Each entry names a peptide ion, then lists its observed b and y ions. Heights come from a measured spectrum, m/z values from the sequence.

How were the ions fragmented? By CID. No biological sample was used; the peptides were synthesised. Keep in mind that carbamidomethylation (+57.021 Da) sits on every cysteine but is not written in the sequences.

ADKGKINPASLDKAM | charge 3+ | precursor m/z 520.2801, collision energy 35
150.058 : 1.15 [y1]
175.099 : 1.15 [y3(2+)]
186.598 : 1.15 [b4(2+)]
187.071 : 4.60 [b2]
221.095 : 10.35 [y2]
307.187 : 2.30 [b6(2+)]
315.166 : 4.60 [b3]
332.670 : 4.60 [y6(2+)]
349.190 : 6.90 [y3]
364.208 : 3.45 [b7(2+)]
368.189 : 2.30 [y7(2+)]
372.188 : 3.45 [b4]
412.735 : 6.90 [b8(2+)]
416.715 : 26.44 [y8(2+)]
448.253 : 47.12 [b9(2+)]
473.737 : 3.45 [y9(2+)]
491.769 : 17.24 [b10(2+)]
500.283 : 6.90 [b5]
530.279 : 2.30 [y10(2+)]
548.311 : 13.79 [b11(2+)]
577.301 : 22.99 [y5]
594.326 : 2.30 [y11(2+)]
605.825 : 20.69 [b12(2+)]
613.367 : 13.79 [b6]
622.837 : 28.74 [y12(2+)]
664.333 : 100.00 [y6]
669.872 : 55.18 [b13(2+)]
686.884 : 18.40 [y13(2+)]
705.391 : 27.59 [b14(2+)]
727.410 : 31.03 [b7]
735.371 : 8.04 [y7]
744.398 : 3.45 [y14(2+)]
824.462 : 2.30 [b8]
832.423 : 10.35 [y8]
895.500 : 2.30 [b9]
982.532 : 1.15 [b10]
1095.616 : 3.45 [b11]
1210.643 : 2.30 [b12]

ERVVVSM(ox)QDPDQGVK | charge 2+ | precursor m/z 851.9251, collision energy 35
286.151 : 1.00 [b2]
303.203 : 2.00 [y3]
431.261 : 20.00 [y4]
484.288 : 3.00 [b4]
530.758 : 2.00 [b9(2+)]
546.288 : 1.00 [y5]
560.751 : 1.00 [y10(2+)]
579.285 : 4.00 [b10(2+)]
583.356 : 5.00 [b5]
610.285 : 3.00 [y11(2+)]
643.341 : 100.00 [y6]
659.819 : 1.00 [y12(2+)]
709.353 : 4.00 [y13(2+)]
729.338 : 4.00 [b13(2+)]
758.368 : 4.00 [y7]
778.872 : 3.00 [b14(2+)]
787.404 : 16.00 [y14(2+)]
817.424 : 4.00 [b7]
945.482 : 2.00 [b8]
1060.509 : 83.98 [b9]
1120.494 : 5.00 [y10]
1219.562 : 4.00 [y11]
1272.589 : 23.00 [b11]
1400.647 : 2.00 [b12]
1457.669 : 2.00 [b13]
1556.737 : 2.00 [b14]

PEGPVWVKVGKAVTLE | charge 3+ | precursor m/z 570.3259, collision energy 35
227.103 : 10.00 [b2]
261.145 : 6.00 [y2]
284.124 : 4.00 [b3]
362.192 : 3.00 [y3]
408.745 : 2.00 [y8(2+)]
447.248 : 1.00 [b8(2+)]
461.261 : 3.00 [y4]
472.792 : 12.00 [y9(2+)]
480.245 : 11.00 [b5]
496.782 : 8.00 [b9(2+)]
522.327 : 21.00 [y10(2+)]
525.293 : 7.00 [b10(2+)]
532.298 : 8.00 [y5]
589.340 : 5.00 [b11(2+)]
615.366 : 7.00 [y11(2+)]
624.859 : 4.00 [b12(2+)]
660.393 : 9.00 [y6]
664.900 : 2.00 [y12(2+)]
666.325 : 20.00 [b6]
674.393 : 20.00 [b13(2+)]
713.427 : 10.00 [y13(2+)]
717.414 : 41.99 [y7]
724.917 : 16.00 [b14(2+)]
741.938 : 100.00 [y14(2+)]
765.393 : 21.00 [b7]
781.459 : 37.01 [b15(2+)]
806.459 : 37.01 [y15(2+)]
816.483 : 24.00 [y8]
893.488 : 5.00 [b8]
944.578 : 10.00 [y9]
992.556 : 2.00 [b9]
1043.646 : 2.00 [y10]

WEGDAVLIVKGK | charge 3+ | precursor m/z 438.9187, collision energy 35
204.134 : 2.78 [y2]
216.152 : 6.95 [y4(2+)]
272.694 : 16.66 [y5(2+)]
316.129 : 25.00 [b2]
329.237 : 30.57 [y6(2+)]
332.229 : 5.55 [y3]
378.771 : 9.72 [y7(2+)]
414.289 : 18.05 [y8(2+)]
431.298 : 29.17 [y4]
471.803 : 9.72 [y9(2+)]
488.178 : 1.39 [b4]
500.314 : 100.00 [y10(2+)]
544.382 : 41.67 [y5]
556.311 : 20.84 [b10(2+)]
559.215 : 5.55 [b5]
564.835 : 54.15 [y11(2+)]
584.822 : 5.55 [b11(2+)]
657.466 : 19.45 [y6]
658.283 : 25.00 [b6]
771.367 : 6.95 [b7]

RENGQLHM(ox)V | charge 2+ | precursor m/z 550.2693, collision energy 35
265.122 : 16.00 [y2]
286.151 : 2.00 [b2]
400.194 : 1.00 [b3]
402.181 : 18.01 [y3]
418.212 : 60.01 [b7(2+)]
457.215 : 2.00 [b4]
472.219 : 2.00 [y8(2+)]
491.730 : 100.00 [b8(2+)]
515.265 : 6.00 [y4]
585.274 : 8.00 [b5]
698.358 : 36.01 [b6]
700.345 : 2.00 [y6]
814.388 : 1.00 [y7]
835.417 : 35.01 [b7]

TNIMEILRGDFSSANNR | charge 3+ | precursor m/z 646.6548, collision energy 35
216.098 : 9.00 [b2]
324.657 : 1.00 [y6(2+)]
329.182 : 9.00 [b3]
398.191 : 2.00 [y7(2+)]
403.205 : 5.00 [y3]
455.704 : 1.00 [y8(2+)]
460.222 : 4.00 [b4]
474.242 : 8.00 [y4]
486.271 : 12.00 [b8(2+)]
514.781 : 2.00 [b9(2+)]
561.274 : 14.00 [y5]
562.266 : 24.00 [y10(2+)]
572.295 : 8.00 [b10(2+)]
589.265 : 7.00 [b5]
618.808 : 17.00 [y11(2+)]
675.350 : 18.99 [y12(2+)]
689.345 : 10.00 [b12(2+)]
702.349 : 5.00 [b6]
732.861 : 3.00 [b13(2+)]
739.871 : 50.98 [y13(2+)]
768.380 : 3.00 [b14(2+)]
795.374 : 8.00 [y7]
805.391 : 100.00 [y14(2+)]
815.433 : 5.00 [b7]
825.401 : 2.00 [b15(2+)]
861.933 : 37.01 [y15(2+)]
882.423 : 2.00 [b16(2+)]
910.401 : 1.00 [y8]
918.955 : 2.00 [y16(2+)]
967.423 : 8.00 [y9]
971.534 : 1.00 [b8]
1143.583 : 2.00 [b10]

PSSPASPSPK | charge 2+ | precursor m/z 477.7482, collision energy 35
147.113 : 4.35 [y1]
185.092 : 28.27 [b2]
244.166 : 6.52 [y2]
272.124 : 21.74 [b3]
342.190 : 13.05 [y7(2+)]
369.177 : 4.35 [b4]
385.706 : 23.91 [y8(2+)]
428.250 : 17.40 [y4]
429.222 : 6.52 [y9(2+)]
440.214 : 6.52 [b5]
515.282 : 43.48 [y5]
527.246 : 4.35 [b6]
586.320 : 13.05 [y6]
624.299 : 2.17 [b7]
683.372 : 100.00 [y7]
711.331 : 2.17 [b8]
770.404 : 80.42 [y8]
857.436 : 26.10 [y9]

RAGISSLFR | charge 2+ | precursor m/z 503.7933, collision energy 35
175.119 : 42.99 [y1]
199.629 : 1.00 [b4(2+)]
228.146 : 3.00 [b2]
243.145 : 1.00 [b5(2+)]
261.655 : 2.00 [y4(2+)]
285.167 : 4.00 [b3]
286.661 : 2.00 [b6(2+)]
305.171 : 32.01 [y5(2+)]
322.187 : 7.00 [y2]
343.203 : 4.00 [b7(2+)]
390.224 : 2.00 [y7(2+)]
398.251 : 8.00 [b4]
416.737 : 3.00 [b8(2+)]
425.743 : 3.00 [y8(2+)]
435.271 : 8.00 [y3]
485.283 : 18.01 [b5]
522.303 : 9.00 [y4]
572.315 : 32.01 [b6]
609.336 : 24.00 [y5]
685.399 : 100.00 [b7]
722.420 : 8.00 [y6]
779.441 : 48.00 [y7]
832.468 : 93.99 [b8]
850.478 : 85.99 [y8]

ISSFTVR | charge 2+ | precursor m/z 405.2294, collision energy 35
175.119 : 4.48 [y1]
201.123 : 40.31 [b2]
274.187 : 2.98 [y2]
288.155 : 2.98 [b3]
305.171 : 4.48 [y5(2+)]
348.687 : 1.49 [y6(2+)]
375.235 : 11.94 [y3]
435.224 : 4.48 [b4]
522.303 : 11.94 [y4]
609.336 : 100.00 [y5]
696.367 : 29.86 [y6]

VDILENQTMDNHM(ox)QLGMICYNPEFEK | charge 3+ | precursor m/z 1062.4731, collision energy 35
328.187 : 5.00 [b3]
423.224 : 9.00 [y3]
441.271 : 4.00 [b4]
543.732 : 3.00 [y8(2+)]
552.266 : 5.00 [y4]
570.313 : 15.00 [b5]
600.274 : 7.00 [y9(2+)]
649.319 : 43.99 [y5]
665.794 : 2.00 [y10(2+)]
684.356 : 6.00 [b6]
694.305 : 2.00 [y11(2+)]
705.820 : 2.00 [b12(2+)]
750.847 : 3.00 [y12(2+)]
763.362 : 37.01 [y6]
779.337 : 6.00 [b13(2+)]
812.415 : 18.99 [b7]
814.876 : 6.00 [y13(2+)]
843.367 : 25.00 [b14(2+)]
888.394 : 8.00 [y14(2+)]
899.909 : 16.00 [b15(2+)]
913.463 : 5.00 [b8]
926.425 : 40.99 [y7]
928.419 : 29.00 [b16(2+)]
956.923 : 26.00 [y15(2+)]
993.940 : 18.99 [b17(2+)]
1013.945 : 6.00 [y16(2+)]
1044.503 : 32.01 [b9]
1071.458 : 4.00 [y17(2+)]
1086.456 : 100.00 [y8]
1130.497 : 16.00 [b19(2+)]
1136.978 : 7.00 [y18(2+)]
1159.530 : 2.00 [b10]
1187.502 : 41.99 [y19(2+)]
1199.540 : 60.01 [y9]
1212.029 : 10.00 [b20(2+)]
1251.531 : 18.01 [y20(2+)]
1269.050 : 34.01 [b21(2+)]
1273.573 : 3.00 [b11]
1308.553 : 97.02 [y21(2+)]
1317.576 : 5.00 [b22(2+)]
1330.581 : 17.00 [y10]
1373.074 : 20.00 [y22(2+)]
1382.098 : 7.00 [b23(2+)]
1387.602 : 54.98 [y11]
1410.632 : 3.00 [b12]
1429.616 : 32.01 [y23(2+)]
1486.158 : 2.00 [y24(2+)]
1500.686 : 10.00 [y12]
1520.153 : 3.00 [b25(2+)]
1543.672 : 2.00 [y25(2+)]
1557.667 : 4.00 [b13]
1628.745 : 3.00 [y13]
1685.726 : 8.00 [b14]
1798.810 : 4.00 [b15]
1855.831 : 2.00 [b16]
1986.872 : 2.00 [b17]

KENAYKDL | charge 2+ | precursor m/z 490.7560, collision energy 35
222.116 : 5.55 [b4(2+)]
247.129 : 30.57 [y2]
258.145 : 5.55 [b2]
367.695 : 5.55 [b6(2+)]
372.188 : 5.55 [b3]
375.224 : 19.45 [y3]
425.209 : 100.00 [b7(2+)]
443.225 : 8.33 [b4]
538.287 : 11.11 [y4]
606.288 : 27.78 [b5]
609.324 : 5.55 [y5]
723.367 : 30.57 [y6]
734.383 : 61.13 [b6]
849.410 : 2.78 [b7]
852.410 : 36.11 [y7]

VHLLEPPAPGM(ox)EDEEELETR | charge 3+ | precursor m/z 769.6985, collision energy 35
276.167 : 2.00 [y2]
405.209 : 2.00 [y3]
429.248 : 2.00 [b8(2+)]
463.303 : 1.00 [b4]
518.293 : 3.00 [y4]
579.802 : 2.00 [b11(2+)]
592.345 : 23.00 [b5]
644.324 : 2.00 [b12(2+)]
647.336 : 3.00 [y5]
648.767 : 1.00 [y10(2+)]
689.398 : 1.00 [b6]
725.804 : 100.00 [y12(2+)]
761.322 : 4.00 [y13(2+)]
776.378 : 1.00 [y6]
830.880 : 2.00 [b15(2+)]
857.488 : 37.01 [b8]
858.375 : 58.98 [y15(2+)]
895.401 : 4.00 [b16(2+)]
905.421 : 1.00 [y7]
922.896 : 1.00 [y16(2+)]
951.943 : 4.00 [b17(2+)]
1016.464 : 5.00 [b18(2+)]
1020.448 : 3.00 [y8]
1066.988 : 1.00 [b19(2+)]
1149.491 : 1.00 [y9]
1450.600 : 2.00 [y12]